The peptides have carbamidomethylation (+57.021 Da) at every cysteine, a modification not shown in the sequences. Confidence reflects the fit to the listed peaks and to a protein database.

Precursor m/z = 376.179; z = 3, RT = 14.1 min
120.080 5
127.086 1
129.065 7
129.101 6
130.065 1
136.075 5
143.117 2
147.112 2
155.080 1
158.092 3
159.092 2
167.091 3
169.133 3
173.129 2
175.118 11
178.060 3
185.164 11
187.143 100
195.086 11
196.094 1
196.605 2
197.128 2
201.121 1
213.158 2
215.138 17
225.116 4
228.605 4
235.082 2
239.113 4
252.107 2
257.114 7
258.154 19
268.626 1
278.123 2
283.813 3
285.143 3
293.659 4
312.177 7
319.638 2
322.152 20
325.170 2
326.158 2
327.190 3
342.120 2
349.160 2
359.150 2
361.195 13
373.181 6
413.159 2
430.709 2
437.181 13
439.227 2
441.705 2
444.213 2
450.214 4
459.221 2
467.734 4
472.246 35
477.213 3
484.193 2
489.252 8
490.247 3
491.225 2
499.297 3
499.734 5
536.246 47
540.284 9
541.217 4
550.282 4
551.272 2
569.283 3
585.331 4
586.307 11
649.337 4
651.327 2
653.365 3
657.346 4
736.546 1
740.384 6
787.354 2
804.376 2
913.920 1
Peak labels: 129.065 -> b2; 158.092 -> a3; 159.092 -> immonium W; 175.118 -> y1; 285.143 -> y4-NH3++; 293.659 -> y4++; 319.638 -> b7++; 361.195 -> y2; 467.734 -> y8-CH4SO++; 489.252 -> y3; 491.225 -> y8-NH3++; 499.734 -> y8++; 541.217 -> b6; 569.283 -> y4-NH3; 586.307 -> y4; 657.346 -> y5; 740.384 -> y6-CH4SO; 787.354 -> y6-NH3; 804.376 -> y6
Possible identities: {"GAGHM[+15.9949]APQWR": "secure"}
Monoisotopic mass: 1125.5138 Da; Bond coverage: 7 of 9; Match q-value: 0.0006; Species: Caenorhabditis elegans; Measured neutral mass: 1125.515 Da

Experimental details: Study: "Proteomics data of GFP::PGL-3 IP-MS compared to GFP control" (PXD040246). Biological source: Caenorhabditis elegans. The sample: material: embryos; treatment: heat stress (26 °C); extract: GFP-Trap immunoprecipitation. Protease for the digest: trypsin. Run on Orbitrap Exploris 480, fragmented with HCD.